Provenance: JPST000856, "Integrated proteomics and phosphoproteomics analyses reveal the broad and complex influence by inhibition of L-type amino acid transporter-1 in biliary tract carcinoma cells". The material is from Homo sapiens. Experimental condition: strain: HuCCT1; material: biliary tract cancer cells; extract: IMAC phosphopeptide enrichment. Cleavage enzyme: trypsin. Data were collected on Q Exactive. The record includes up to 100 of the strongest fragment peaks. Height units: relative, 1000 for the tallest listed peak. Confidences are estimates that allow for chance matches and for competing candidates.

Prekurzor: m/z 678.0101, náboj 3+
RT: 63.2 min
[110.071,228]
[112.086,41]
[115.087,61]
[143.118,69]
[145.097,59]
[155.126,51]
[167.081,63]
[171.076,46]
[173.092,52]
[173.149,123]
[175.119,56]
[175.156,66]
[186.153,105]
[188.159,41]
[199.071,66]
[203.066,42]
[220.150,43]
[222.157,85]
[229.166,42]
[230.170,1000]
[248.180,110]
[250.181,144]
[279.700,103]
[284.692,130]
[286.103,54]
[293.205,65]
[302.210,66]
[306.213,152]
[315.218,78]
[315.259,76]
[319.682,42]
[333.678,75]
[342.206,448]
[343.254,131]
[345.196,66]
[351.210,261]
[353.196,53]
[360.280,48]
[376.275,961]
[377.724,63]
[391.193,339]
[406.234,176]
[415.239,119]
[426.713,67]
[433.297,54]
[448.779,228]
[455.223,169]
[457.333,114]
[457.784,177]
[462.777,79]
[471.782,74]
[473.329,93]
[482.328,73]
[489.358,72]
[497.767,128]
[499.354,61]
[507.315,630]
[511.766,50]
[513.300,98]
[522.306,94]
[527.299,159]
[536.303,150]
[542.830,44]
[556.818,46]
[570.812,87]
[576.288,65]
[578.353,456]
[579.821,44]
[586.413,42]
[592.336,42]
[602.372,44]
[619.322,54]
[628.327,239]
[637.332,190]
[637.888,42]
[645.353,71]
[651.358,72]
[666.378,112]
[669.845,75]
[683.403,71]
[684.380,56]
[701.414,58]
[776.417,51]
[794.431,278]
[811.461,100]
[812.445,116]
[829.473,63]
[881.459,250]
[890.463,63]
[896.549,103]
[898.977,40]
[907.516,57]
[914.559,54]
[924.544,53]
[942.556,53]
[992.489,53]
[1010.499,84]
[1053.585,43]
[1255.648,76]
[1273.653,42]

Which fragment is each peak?
376.28 (y1) | 507.32 (y2) | 578.35 (y3) | 794.43 (y5) | 881.46 (y6) | 1010.50 (y7) | 343.25 (b1) | 499.35 (b2) | 250.18 (b2++) | 333.68 (b3++) | 391.19 (b4++) | 426.71 (b5++) | 455.22 (b6++) | 511.77 (b7++) | 576.29 (b8++) | 776.42 (y5-H2O) | 992.49 (y7-H2O) | 482.33 (b2-NH3) | 284.69 (b3-H3PO4++) | 683.40 (b4-H3PO4) | 342.21 (b4-H3PO4++) | 377.72 (b5-H3PO4++) | 811.46 (b6-H3PO4) | 406.23 (b6-H3PO4++) | 924.54 (b7-H3PO4) | 462.78 (b7-H3PO4++) | 1053.59 (b8-H3PO4) | 527.30 (b8-H3PO4++) | 570.81 (b9-H3PO4++) | 1255.65 (b10-H3PO4) | 628.33 (b10-H3PO4++) | 315.26 (a1) | 645.35 (p-H3PO4+++) | 145.10 (int. TA-CO) | 173.09 (int. TA) | 203.07 (int. SD) | 112.09 (R-NH3 immonium) | 230.17 (tag ion)

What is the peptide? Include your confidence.
(tmt)-LRS(ph)DAGLESDTAMK(tmt), 99%

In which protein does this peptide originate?
Nucleolar RNA helicase 2 (DDX21, Q9NR30), residues 5 to 18.

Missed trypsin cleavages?
Yes; the enzyme missed 1, after R2.